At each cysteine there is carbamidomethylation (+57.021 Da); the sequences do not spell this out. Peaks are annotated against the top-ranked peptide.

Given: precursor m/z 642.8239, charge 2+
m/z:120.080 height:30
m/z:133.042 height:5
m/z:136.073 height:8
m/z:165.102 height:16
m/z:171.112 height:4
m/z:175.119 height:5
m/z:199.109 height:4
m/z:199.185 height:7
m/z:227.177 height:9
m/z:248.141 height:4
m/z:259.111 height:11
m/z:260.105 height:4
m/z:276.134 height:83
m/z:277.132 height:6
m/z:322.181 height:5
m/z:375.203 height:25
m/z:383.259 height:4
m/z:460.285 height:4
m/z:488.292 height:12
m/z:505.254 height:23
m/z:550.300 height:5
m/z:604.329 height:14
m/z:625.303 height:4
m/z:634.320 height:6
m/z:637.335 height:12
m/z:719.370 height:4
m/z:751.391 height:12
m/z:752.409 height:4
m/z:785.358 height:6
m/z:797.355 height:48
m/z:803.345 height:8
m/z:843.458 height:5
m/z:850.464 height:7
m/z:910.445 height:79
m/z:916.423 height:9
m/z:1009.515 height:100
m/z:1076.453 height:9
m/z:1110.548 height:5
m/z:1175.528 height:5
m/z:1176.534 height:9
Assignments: {"1009.515": "y8", "276.134": "b2", "910.445": "y7", "797.355": "y6", "120.080": "immonium F", "375.203": "b3", "505.254": "y8^2", "637.335": "y5", "488.292": "b4", "259.111": "b2-NH3", "634.320": "p-NH3^2", "133.042": "immonium C(cam)", "175.119": "y1", "550.300": "y4", "1110.548": "b9", "248.141": "a2"}
ID: FQVLCSDLFR (99%)
Modifications: only the fixed ones
Molecular formula: C58H89N15O16S
Calculated mass: 1283.6332 Da
Error: +0.0 ppm
Share of listed intensity explained: 73%
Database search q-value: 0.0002

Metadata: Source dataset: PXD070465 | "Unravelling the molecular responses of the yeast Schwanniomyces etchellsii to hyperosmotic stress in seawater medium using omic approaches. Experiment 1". Schwanniomyces etchellsii was grown in freshwater-based (YPD) or seawater-based (SW-YPD) medium and sampled at different growth stages. Proteomes were compared to find molecular features behind its halotolerance. Experimental condition: organism: Schwanniomyces etchellsii; strain: CECT 11406; material: yeast cells. The proteins were cleaved with trypsin. Mass spectrometer: TripleTOF 6600+.